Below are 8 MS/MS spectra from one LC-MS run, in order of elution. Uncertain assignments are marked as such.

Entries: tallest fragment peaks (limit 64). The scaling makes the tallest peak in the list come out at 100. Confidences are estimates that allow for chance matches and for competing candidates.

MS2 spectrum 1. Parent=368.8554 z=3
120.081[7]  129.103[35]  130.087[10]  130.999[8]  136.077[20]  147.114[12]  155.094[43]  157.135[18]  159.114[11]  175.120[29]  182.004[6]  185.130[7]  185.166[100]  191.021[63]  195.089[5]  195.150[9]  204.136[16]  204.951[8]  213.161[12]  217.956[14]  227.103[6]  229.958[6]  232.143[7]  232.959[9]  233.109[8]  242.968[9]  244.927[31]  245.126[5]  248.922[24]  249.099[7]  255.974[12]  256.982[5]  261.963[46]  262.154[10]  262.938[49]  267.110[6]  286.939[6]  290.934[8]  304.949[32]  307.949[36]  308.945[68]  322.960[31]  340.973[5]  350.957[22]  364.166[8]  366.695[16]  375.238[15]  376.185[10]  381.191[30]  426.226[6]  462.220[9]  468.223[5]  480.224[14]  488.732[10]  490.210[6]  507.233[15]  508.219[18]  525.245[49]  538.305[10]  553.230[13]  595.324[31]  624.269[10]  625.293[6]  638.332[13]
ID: KDEHGYISR (probable, 90%)
Modifications: none; Precursor mass error: +7.6 ppm
Annotated peaks:
120.081[7][?]  129.103[35][?]  130.087[10][?]  130.999[8][?]  136.077[20][imm Y]  147.114[12][?]  155.094[43][?]  157.135[18][?]  159.114[11][?]  175.120[29][y1]  182.004[6][?]  185.130[7][?]  185.166[100][?]  191.021[63][?]  195.089[5][?]  195.150[9][?]  204.136[16][?]  204.951[8][?]  213.161[12][?]  217.956[14][?]  227.103[6][b2-NH3]  229.958[6][?]  232.143[7][?]  232.959[9][?]  233.109[8][?]  242.968[9][?]  244.927[31][?]  245.126[5][y2-NH3]  248.922[24][?]  249.099[7][?]  255.974[12][?]  256.982[5][?]  261.963[46][?]  262.154[10][y2]  262.938[49][?]  267.110[6][?]  286.939[6][?]  290.934[8][?]  304.949[32][?]  307.949[36][?]  308.945[68][?]  322.960[31][?]  340.973[5][?]  350.957[22][?]  364.166[8][?]  366.695[16][y6²⁺]  375.238[15][y3]  376.185[10][?]  381.191[30][?]  426.226[6][?]  462.220[9][?]  468.223[5][?]  480.224[14][y8-NH3²⁺]  488.732[10][y8²⁺]  490.210[6][?]  507.233[15][?]  508.219[18][?]  525.245[49][?]  538.305[10][y4]  553.230[13][?]  595.324[31][y5]  624.269[10][?]  625.293[6][?]  638.332[13][?]

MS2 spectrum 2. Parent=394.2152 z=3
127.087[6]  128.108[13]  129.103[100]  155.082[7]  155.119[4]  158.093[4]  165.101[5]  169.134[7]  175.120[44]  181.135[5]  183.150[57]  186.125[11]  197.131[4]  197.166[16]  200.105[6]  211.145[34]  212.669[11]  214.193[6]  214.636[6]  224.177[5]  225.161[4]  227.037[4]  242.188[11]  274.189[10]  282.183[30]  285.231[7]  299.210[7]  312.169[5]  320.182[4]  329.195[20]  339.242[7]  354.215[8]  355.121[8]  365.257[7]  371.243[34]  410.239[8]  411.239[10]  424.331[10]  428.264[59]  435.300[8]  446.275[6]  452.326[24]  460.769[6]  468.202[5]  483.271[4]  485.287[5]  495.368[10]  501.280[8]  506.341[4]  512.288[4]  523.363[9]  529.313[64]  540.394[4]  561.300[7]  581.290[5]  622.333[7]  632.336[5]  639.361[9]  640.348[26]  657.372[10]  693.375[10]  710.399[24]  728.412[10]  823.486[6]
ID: GC[Carbamidomethyl]HILVATPGR (possible, 45%); alternatively GC[Carbamidomethyl]HLLVATPGR (possible, 45%)
The I/L forms fit the peaks equally well.
Annotated peaks (first sequence):
127.087[6][?]  128.108[13][?]  129.103[100][?]  155.082[7][?]  155.119[4][?]  158.093[4][y1-NH3]  165.101[5][y3²⁺]  169.134[7][?]  175.120[44][y1]  181.135[5][?]  183.150[57][?]  186.125[11][?]  197.131[4][?]  197.166[16][?]  200.105[6][?]  211.145[34][?]  212.669[11][?]  214.193[6][?]  214.636[6][?]  224.177[5][?]  225.161[4][?]  227.037[4][?]  242.188[11][?]  274.189[10][?]  282.183[30][?]  285.231[7][?]  299.210[7][?]  312.169[5][y3-NH3]  320.182[4][?]  329.195[20][y3]  339.242[7][?]  354.215[8][?]  355.121[8][b3]  365.257[7][?]  371.243[34][?]  410.239[8][?]  411.239[10][?]  424.331[10][?]  428.264[59][?]  435.300[8][?]  446.275[6][?]  452.326[24][?]  460.769[6][?]  468.202[5][b4]  483.271[4][y5-H2O]  485.287[5][?]  495.368[10][?]  501.280[8][y5]  506.341[4][?]  512.288[4][?]  523.363[9][?]  529.313[64][?]  540.394[4][?]  561.300[7][?]  581.290[5][b5]  622.333[7][?]  632.336[5][?]  639.361[9][?]  640.348[26][?]  657.372[10][?]  693.375[10][?]  710.399[24][?]  728.412[10][?]  823.486[6][?]
Likely co-fragmented peptide: KIPIAQTGPVR (3+, m/z 393.91): b2 242.188, y2 274.189, b3 339.242, y3 371.243, y4 428.264, b4 452.326, b5 523.363, y5 529.313, y6 657.372, y7 728.412

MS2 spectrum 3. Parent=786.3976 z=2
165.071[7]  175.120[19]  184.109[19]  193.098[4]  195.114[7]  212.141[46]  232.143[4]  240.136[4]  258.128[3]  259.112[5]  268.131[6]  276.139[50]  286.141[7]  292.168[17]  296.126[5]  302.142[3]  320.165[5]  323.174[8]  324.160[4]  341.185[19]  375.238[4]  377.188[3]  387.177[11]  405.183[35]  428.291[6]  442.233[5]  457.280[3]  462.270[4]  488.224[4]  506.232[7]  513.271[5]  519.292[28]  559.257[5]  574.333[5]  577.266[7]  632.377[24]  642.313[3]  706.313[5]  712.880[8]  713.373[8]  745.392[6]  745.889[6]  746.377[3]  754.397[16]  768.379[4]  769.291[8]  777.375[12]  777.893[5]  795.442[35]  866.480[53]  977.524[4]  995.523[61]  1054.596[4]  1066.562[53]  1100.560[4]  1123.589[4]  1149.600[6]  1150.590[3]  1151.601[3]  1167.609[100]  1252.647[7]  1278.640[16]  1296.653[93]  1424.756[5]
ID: M[Oxidation]KETAEAYLGSTVR (confident, 99%)
Modifications: oxidation on M1; Precursor mass error: +9.2 ppm
Annotated peaks:
165.071[7][?]  175.120[19][y1]  184.109[19][?]  193.098[4][?]  195.114[7][?]  212.141[46][b2-CH4SO]  232.143[4][?]  240.136[4][?]  258.128[3][b2-H2O]  259.112[5][b2-NH3]  268.131[6][?]  276.139[50][b2]  286.141[7][?]  292.168[17][?]  296.126[5][?]  302.142[3][?]  320.165[5][?]  323.174[8][?]  324.160[4][?]  341.185[19][b3-CH4SO]  375.238[4][y3]  377.188[3][a3]  387.177[11][b3-H2O]  405.183[35][b3]  428.291[6][?]  442.233[5][b4-CH4SO]  457.280[3][?]  462.270[4][y4]  488.224[4][b4-H2O]  506.232[7][b4]  513.271[5][b5-CH4SO]  519.292[28][y5]  559.257[5][b5-H2O]  574.333[5][?]  577.266[7][b5]  632.377[24][y6]  642.313[3][b6-CH4SO]  706.313[5][b6]  712.880[8][y13²⁺]  713.373[8][?]  745.392[6][?]  745.889[6][?]  746.377[3][?]  754.397[16][precursor-CH4SO²⁺]  768.379[4][?]  769.291[8][?]  777.375[12][?]  777.893[5][?]  795.442[35][y7]  866.480[53][y8]  977.524[4][?]  995.523[61][y9]  1054.596[4][?]  1066.562[53][y10]  1100.560[4][?]  1123.589[4][?]  1149.600[6][y11-H2O]  1150.590[3][y11-NH3]  1151.601[3][y11-NH3 M+1]  1167.609[100][y11]  1252.647[7][?]  1278.640[16][y12-H2O]  1296.653[93][y12]  1424.756[5][y13]

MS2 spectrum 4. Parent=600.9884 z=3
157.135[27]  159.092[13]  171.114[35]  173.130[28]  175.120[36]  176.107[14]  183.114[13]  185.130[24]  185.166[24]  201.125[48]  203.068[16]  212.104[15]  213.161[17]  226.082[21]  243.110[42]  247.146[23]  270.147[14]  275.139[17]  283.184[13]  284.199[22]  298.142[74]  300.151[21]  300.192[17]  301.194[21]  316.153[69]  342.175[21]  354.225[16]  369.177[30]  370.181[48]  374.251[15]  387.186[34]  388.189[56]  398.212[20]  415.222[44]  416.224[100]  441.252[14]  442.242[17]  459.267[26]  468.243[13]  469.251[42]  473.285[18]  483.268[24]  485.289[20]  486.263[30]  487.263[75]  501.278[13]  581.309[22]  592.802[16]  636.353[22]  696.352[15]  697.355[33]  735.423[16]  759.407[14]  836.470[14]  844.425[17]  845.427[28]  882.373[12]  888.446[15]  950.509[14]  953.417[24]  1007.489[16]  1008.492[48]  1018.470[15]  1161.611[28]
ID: NQVALNPNNTVFDAKR (probable, 90%)
Modifications: none; Precursor mass error: +8.6 ppm
Annotated peaks:
157.135[27][?]  159.092[13][?]  171.114[35][?]  173.130[28][?]  175.120[36][y1]  176.107[14][?]  183.114[13][?]  185.130[24][?]  185.166[24][?]  201.125[48][?]  203.068[16][?]  212.104[15][?]  213.161[17][?]  226.082[21][b2-NH3]  243.110[42][b2]  247.146[23][?]  270.147[14][?]  275.139[17][?]  283.184[13][?]  284.199[22][?]  298.142[74][?]  300.151[21][?]  300.192[17][?]  301.194[21][?]  316.153[69][?]  342.175[21][b3]  354.225[16][?]  369.177[30][?]  370.181[48][?]  374.251[15][y3]  387.186[34][?]  388.189[56][?]  398.212[20][?]  415.222[44][?]  416.224[100][?]  441.252[14][?]  442.242[17][?]  459.267[26][?]  468.243[13][?]  469.251[42][?]  473.285[18][?]  483.268[24][?]  485.289[20][?]  486.263[30][?]  487.263[75][y13³⁺]  501.278[13][?]  581.309[22][y10²⁺]  592.802[16][?]  636.353[22][y5]  696.352[15][?]  697.355[33][?]  735.423[16][y6]  759.407[14][?]  836.470[14][y7]  844.425[17][?]  845.427[28][?]  882.373[12][?]  888.446[15][?]  950.509[14][y8]  953.417[24][?]  1007.489[16][?]  1008.492[48][?]  1018.470[15][?]  1161.611[28][y10]

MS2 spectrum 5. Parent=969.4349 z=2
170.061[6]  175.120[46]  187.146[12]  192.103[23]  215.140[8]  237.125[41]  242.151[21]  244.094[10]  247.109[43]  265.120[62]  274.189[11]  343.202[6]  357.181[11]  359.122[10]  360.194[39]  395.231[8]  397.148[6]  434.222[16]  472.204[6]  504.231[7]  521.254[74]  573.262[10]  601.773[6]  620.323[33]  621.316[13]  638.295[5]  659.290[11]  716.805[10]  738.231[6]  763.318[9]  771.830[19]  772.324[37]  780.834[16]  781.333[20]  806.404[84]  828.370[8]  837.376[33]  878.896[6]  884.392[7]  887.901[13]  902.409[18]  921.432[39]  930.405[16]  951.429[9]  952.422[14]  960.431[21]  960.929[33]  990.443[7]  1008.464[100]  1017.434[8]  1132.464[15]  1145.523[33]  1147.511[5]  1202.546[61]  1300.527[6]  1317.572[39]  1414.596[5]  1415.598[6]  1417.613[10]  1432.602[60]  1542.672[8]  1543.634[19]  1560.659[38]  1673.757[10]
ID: YTIQDDGHSDWVSC[Carbamidomethyl]VR (confident, 99%)
Modifications: carbamidomethylation on C14; Precursor mass error: +9.2 ppm
Annotated peaks:
170.061[6][?]  175.120[46][y1]  187.146[12][internal TI-CO]  192.103[23][?]  215.140[8][internal TI]  237.125[41][a2]  242.151[21][internal IQ]  244.094[10][internal QD]  247.109[43][b2-H2O]  265.120[62][b2]  274.189[11][y2]  343.202[6][internal TIQ]  357.181[11][internal IQD]  359.122[10][internal QDD]  360.194[39][b3-H2O]  395.231[8][?]  397.148[6][internal DGHS]  434.222[16][y3]  472.204[6][internal IQDD]  504.231[7][y4-NH3]  521.254[74][y4]  573.262[10][y9²⁺]  601.773[6][y10²⁺]  620.323[33][y5]  621.316[13][?]  638.295[5][?]  659.290[11][y11²⁺]  716.805[10][y12²⁺]  738.231[6][?]  763.318[9][?]  771.830[19][y13-H2O²⁺]  772.324[37][y13-NH3²⁺]  780.834[16][y13²⁺]  781.333[20][y13²⁺ M+1]  806.404[84][y6]  828.370[8][y14-H2O²⁺]  837.376[33][y14²⁺]  878.896[6][y15-H2O²⁺]  884.392[7][?]  887.901[13][y15²⁺]  902.409[18][a8]  921.432[39][y7]  930.405[16][b8]  951.429[9][?]  952.422[14][?]  960.431[21][precursor-H2O²⁺]  960.929[33][precursor-NH3²⁺]  990.443[7][?]  1008.464[100][y8]  1017.434[8][b9]  1132.464[15][b10]  1145.523[33][y9]  1147.511[5][?]  1202.546[61][y10]  1300.527[6][b11-H2O]  1317.572[39][y11]  1414.596[5][y12-H2O]  1415.598[6][y12-H2O M+1]  1417.613[10][b12]  1432.602[60][y12]  1542.672[8][?]  1543.634[19][y13-NH3]  1560.659[38][y13]  1673.757[10][y14]

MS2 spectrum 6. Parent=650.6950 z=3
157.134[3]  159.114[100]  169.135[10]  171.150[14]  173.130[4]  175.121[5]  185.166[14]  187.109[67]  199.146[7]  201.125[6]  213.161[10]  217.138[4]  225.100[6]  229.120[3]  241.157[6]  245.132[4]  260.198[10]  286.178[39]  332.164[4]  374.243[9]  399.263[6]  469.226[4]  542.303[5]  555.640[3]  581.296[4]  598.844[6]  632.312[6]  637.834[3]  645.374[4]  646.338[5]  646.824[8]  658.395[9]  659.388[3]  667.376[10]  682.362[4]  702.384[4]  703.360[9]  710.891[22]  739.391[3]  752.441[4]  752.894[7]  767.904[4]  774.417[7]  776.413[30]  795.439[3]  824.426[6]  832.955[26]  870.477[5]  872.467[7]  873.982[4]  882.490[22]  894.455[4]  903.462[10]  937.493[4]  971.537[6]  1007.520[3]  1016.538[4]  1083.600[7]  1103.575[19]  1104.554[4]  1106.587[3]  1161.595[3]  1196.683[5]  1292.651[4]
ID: SVVLMSHLGRPDGQVNLK (confident, 99%)
Modifications: none; Precursor mass error: +5.9 ppm
Annotated peaks:
157.134[3][?]  159.114[100][a2]  169.135[10][?]  171.150[14][?]  173.130[4][?]  175.121[5][?]  185.166[14][internal VL-CO]  187.109[67][b2]  199.146[7][?]  201.125[6][?]  213.161[10][internal VL]  217.138[4][internal LM-CO]  225.100[6][internal SH]  229.120[3][?]  241.157[6][?]  245.132[4][internal LM]  260.198[10][y2]  286.178[39][b3]  332.164[4][internal LMS]  374.243[9][y3]  399.263[6][b4]  469.226[4][internal LMSH]  542.303[5][y10²⁺]  555.640[3][y15³⁺]  581.296[4][?]  598.844[6][y11²⁺]  632.312[6][?]  637.834[3][?]  645.374[4][?]  646.338[5][?]  646.824[8][?]  658.395[9][y6]  659.388[3][?]  667.376[10][y12²⁺]  682.362[4][?]  702.384[4][y13-NH3²⁺]  703.360[9][?]  710.891[22][y13²⁺]  739.391[3][b14²⁺]  752.441[4][?]  752.894[7][?]  767.904[4][y14-NH3²⁺]  774.417[7][?]  776.413[30][y14²⁺]  795.439[3][?]  824.426[6][?]  832.955[26][y15²⁺]  870.477[5][y8]  872.467[7][?]  873.982[4][y16-NH3²⁺]  882.490[22][y16²⁺]  894.455[4][?]  903.462[10][?]  937.493[4][?]  971.537[6][?]  1007.520[3][?]  1016.538[4][?]  1083.600[7][y10]  1103.575[19][?]  1104.554[4][?]  1106.587[3][?]  1161.595[3][?]  1196.683[5][y11]  1292.651[4][?]
Likely co-fragmented peptide: VVSLEEAQALSR (2+, m/z 651.36): y1 175.121, b2 199.146, y6 645.374, y7 774.417, y8 903.462, y10 1103.575

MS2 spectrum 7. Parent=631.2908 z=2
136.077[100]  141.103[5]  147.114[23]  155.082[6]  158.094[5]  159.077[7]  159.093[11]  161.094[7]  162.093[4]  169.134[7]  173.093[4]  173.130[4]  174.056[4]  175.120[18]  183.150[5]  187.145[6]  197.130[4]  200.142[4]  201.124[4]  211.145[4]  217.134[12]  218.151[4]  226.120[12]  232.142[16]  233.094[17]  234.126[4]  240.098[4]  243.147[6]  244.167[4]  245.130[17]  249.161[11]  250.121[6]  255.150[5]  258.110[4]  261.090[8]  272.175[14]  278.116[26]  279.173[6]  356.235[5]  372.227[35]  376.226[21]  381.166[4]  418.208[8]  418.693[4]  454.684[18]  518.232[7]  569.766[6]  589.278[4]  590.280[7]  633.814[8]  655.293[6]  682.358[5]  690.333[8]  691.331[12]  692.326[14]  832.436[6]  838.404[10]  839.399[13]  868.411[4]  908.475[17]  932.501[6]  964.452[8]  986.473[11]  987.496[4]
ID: YNFFTGC[Carbamidomethyl]PGAK (confident, 99%)
Modifications: carbamidomethylation on C7; Precursor mass error: +5.8 ppm
Annotated peaks:
136.077[100][imm Y]  141.103[5][?]  147.114[23][y1]  155.082[6][?]  158.094[5][?]  159.077[7][?]  159.093[11][?]  161.094[7][?]  162.093[4][?]  169.134[7][?]  173.093[4][?]  173.130[4][?]  174.056[4][?]  175.120[18][?]  183.150[5][?]  187.145[6][?]  197.130[4][?]  200.142[4][y2-H2O]  201.124[4][y2-NH3]  211.145[4][?]  217.134[12][?]  218.151[4][y2]  226.120[12][internal PGA]  232.142[16][?]  233.094[17][?]  234.126[4][?]  240.098[4][?]  243.147[6][?]  244.167[4][?]  245.130[17][?]  249.161[11][?]  250.121[6][a2]  255.150[5][?]  258.110[4][?]  261.090[8][b2-NH3]  272.175[14][?]  278.116[26][b2]  279.173[6][?]  356.235[5][?]  372.227[35][y4]  376.226[21][?]  381.166[4][?]  418.208[8][?]  418.693[4][?]  454.684[18][?]  518.232[7][?]  569.766[6][?]  589.278[4][y6]  590.280[7][?]  633.814[8][?]  655.293[6][b5-H2O]  682.358[5][?]  690.333[8][y7]  691.331[12][?]  692.326[14][?]  832.436[6][?]  838.404[10][?]  839.399[13][?]  868.411[4][?]  908.475[17][?]  932.501[6][?]  964.452[8][?]  986.473[11][?]  987.496[4][?]

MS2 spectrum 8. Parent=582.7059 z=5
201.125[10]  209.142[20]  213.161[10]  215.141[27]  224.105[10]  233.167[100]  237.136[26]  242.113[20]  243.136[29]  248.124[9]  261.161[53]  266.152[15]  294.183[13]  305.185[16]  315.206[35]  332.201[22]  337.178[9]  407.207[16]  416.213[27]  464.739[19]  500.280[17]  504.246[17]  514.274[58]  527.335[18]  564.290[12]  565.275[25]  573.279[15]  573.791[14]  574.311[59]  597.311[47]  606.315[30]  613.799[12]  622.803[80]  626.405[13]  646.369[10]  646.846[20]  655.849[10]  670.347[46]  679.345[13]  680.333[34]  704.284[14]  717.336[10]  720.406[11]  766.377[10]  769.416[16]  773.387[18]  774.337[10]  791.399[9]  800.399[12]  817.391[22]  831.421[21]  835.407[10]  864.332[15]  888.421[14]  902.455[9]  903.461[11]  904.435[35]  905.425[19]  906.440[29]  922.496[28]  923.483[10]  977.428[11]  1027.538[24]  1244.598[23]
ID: HVIDAHSAPVPSVLEIPSKDHPYDASK (probable, 90%)
Modifications: none; Precursor mass error: +7.3 ppm
Annotated peaks:
201.125[10][?]  209.142[20][a2]  213.161[10][internal VI]  215.141[27][internal LE-CO]  224.105[10][?]  233.167[100][?]  237.136[26][b2]  242.113[20][?]  243.136[29][internal LE]  248.124[9][?]  261.161[53][?]  266.152[15][?]  294.183[13][internal PVP]  305.185[16][y3]  315.206[35][?]  332.201[22][?]  337.178[9][b6²⁺]  407.207[16][b8-H2O²⁺]  416.213[27][b8²⁺]  464.739[19][b9²⁺]  500.280[17][?]  504.246[17][?]  514.274[58][b10²⁺]  527.335[18][?]  564.290[12][?]  565.275[25][y10-H2O²⁺]  573.279[15][?]  573.791[14][?]  574.311[59][?]  597.311[47][b12-H2O²⁺]  606.315[30][b12²⁺]  613.799[12][y11-H2O²⁺]  622.803[80][y11²⁺]  626.405[13][?]  646.369[10][?]  646.846[20][b13-H2O²⁺]  655.849[10][b13²⁺]  670.347[46][y12-H2O²⁺]  679.345[13][y12²⁺]  680.333[34][y6]  704.284[14][?]  717.336[10][?]  720.406[11][?]  766.377[10][?]  769.416[16][?]  773.387[18][?]  774.337[10][?]  791.399[9][y14-H2O²⁺]  800.399[12][?]  817.391[22][y7]  831.421[21][b8]  835.407[10][?]  864.332[15][?]  888.421[14][?]  902.455[9][?]  903.461[11][?]  904.435[35][?]  905.425[19][?]  906.440[29][?]  922.496[28][?]  923.483[10][?]  977.428[11][?]  1027.538[24][b10]  1244.598[23][y11]

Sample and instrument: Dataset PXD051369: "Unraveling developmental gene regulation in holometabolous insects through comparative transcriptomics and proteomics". The biological material was derived from Bombyx mori. Developmental time course of the silkworm Bombyx mori covering egg, larval, pupal and adult stages, profiled by paired proteomics and 3' RNA-seq from the same whole-animal samples. Five pooled replicates per timepoint were measured by label-free single-shot proteomics to characterise stage-specific protein dynamics and compare them with transcripts and with Drosophila melanogaster. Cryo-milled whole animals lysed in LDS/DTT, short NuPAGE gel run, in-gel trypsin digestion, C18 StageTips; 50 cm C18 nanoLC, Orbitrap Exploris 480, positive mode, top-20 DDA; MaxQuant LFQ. The sample: material: whole animal; time: egg, freshly laid (white); stage: egg. The sample was digested using trypsin. Setup: Orbitrap Exploris 480, HCD.